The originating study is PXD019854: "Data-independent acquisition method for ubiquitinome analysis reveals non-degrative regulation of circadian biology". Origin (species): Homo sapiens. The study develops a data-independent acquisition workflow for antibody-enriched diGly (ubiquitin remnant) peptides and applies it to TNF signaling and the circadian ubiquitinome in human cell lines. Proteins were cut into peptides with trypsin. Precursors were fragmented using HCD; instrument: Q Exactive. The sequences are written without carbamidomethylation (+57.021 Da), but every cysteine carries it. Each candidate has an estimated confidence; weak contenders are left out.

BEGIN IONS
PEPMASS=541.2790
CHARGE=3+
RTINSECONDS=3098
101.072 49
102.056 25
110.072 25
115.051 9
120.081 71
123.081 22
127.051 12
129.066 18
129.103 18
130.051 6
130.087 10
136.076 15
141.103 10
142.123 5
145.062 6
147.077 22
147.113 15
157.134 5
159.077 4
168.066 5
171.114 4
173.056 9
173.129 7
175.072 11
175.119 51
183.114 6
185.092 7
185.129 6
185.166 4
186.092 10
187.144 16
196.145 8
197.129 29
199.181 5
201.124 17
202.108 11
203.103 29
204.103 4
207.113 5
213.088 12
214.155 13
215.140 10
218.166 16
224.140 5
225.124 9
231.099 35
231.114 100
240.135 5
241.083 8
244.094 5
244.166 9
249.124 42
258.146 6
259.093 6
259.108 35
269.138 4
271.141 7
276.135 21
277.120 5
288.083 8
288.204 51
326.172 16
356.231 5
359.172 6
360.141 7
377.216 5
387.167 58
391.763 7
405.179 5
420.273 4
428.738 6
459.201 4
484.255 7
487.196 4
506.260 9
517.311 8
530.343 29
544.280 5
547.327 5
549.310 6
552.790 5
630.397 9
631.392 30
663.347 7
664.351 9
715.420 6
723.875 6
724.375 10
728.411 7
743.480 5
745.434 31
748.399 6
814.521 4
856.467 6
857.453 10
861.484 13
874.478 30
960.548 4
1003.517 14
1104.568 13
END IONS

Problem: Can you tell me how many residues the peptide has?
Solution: 12 residues in total.

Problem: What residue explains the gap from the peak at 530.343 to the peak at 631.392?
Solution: The step is 101.049; threonine (T) has residue mass 101.048 and matches it.

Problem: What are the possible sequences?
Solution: EFQLTEENTK(+114.04)LR
Match probability: 99%

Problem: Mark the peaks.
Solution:
101.072	Imm-Q
102.056	a1
120.081	Imm-F
175.119	y1
249.124	a2
259.108	b2-18
277.120	b2
288.204	y2
360.141	int TEE
387.167	b3-18
405.179	b3
428.738	y6-18^2
530.343	y3
544.280	y8-17^2
552.790	y8^2
631.392	y4
664.351	y10-18^2
728.411	y5-17
745.434	y5
856.467	y6-18
857.453	y6-17
874.478	y6
1003.517	y7
1104.568	y8